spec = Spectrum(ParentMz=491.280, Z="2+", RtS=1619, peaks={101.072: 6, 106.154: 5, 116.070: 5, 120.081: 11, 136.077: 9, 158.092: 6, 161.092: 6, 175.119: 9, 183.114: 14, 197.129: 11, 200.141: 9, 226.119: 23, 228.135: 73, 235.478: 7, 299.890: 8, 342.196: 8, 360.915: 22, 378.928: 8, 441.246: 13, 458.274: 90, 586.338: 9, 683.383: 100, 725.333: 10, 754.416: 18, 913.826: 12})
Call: LNAPQPVSR (99%)
Formula: C42H72N14O13
Theoretical neutral mass: 980.5403 Da
Share of listed intensity explained: 76%
Cleavages seen: 5 of 8
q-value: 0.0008
Stretches of unproven order: L1-N2, P6-S8
Fragment ions: 683.38 y6, 458.27 y4, 228.14 b2, 226.12 int. PQ, 754.42 y7, 441.25 y4-NH3, 197.13 int. PV, 175.12 y1, 200.14 a2, 586.34 y5, 342.20 y6++, 101.07 Q immonium, 158.09 y1-NH3

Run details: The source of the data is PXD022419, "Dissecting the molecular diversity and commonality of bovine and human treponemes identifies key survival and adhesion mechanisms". Sample details: material: cell pellet. Protease for the digest: trypsin. Instrument = Q Exactive.